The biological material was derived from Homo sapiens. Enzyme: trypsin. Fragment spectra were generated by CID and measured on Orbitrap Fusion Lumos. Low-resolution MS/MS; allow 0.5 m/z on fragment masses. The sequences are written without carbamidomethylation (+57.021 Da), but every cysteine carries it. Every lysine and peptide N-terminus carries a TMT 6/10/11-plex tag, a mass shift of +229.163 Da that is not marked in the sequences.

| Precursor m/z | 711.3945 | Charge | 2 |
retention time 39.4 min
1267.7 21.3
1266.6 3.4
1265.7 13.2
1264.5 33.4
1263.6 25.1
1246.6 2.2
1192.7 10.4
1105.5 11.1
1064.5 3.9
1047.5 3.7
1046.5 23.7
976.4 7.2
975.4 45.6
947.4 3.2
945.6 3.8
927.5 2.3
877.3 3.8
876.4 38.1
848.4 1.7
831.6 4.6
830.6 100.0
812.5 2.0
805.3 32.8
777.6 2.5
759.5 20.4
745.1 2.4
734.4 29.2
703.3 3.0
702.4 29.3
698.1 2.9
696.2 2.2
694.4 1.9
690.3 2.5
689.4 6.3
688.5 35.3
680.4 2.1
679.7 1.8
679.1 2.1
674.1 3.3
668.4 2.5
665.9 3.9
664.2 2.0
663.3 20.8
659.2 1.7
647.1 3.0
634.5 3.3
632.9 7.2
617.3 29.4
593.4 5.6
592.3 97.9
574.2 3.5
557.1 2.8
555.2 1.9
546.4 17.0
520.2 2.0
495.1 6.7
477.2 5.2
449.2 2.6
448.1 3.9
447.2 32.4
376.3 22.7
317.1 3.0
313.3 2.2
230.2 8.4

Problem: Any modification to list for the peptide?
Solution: No, none to report.

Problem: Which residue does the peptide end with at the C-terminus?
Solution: Lysine (K).

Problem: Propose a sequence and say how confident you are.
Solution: SCDAAAAVAK (99%)

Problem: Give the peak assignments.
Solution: 376.3 y1 +K, 447.2 y2 +A, 546.4 y3 +V, 617.3 y4 +A, 688.5 y5 +A, 759.5 y6 +A, 830.6 y7 +A, 945.6 y8 +D, 1105.5 y9 +C, 317.1 b1 +S, 477.2 b2 +C, 592.3 b3 +D, 663.3 b4 +A, 734.4 b5 +A, 805.3 b6 +A, 876.4 b7 +A, 975.4 b8 +V, 1046.5 b9 +A, 812.5 y7-H2O, 927.5 y8-H2O, 574.2 b3-H2O, 947.4 a8, 702.4 prec-H2O++, 448.1 y2 13C, 593.4 b3 13C, 664.2 b4 13C, 689.4 y5 13C, 831.6 y7 13C, 877.3 b7 13C, 976.4 b8 13C, 1047.5 b9 13C

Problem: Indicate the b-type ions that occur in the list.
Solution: b1, b2, b3, b4, b5, b6, b7, b8 and b9.

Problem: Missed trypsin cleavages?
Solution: No.

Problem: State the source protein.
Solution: CDK2-associated and cullin domain-containing protein 1 (CACUL1, Q86Y37), residues 93 to 102.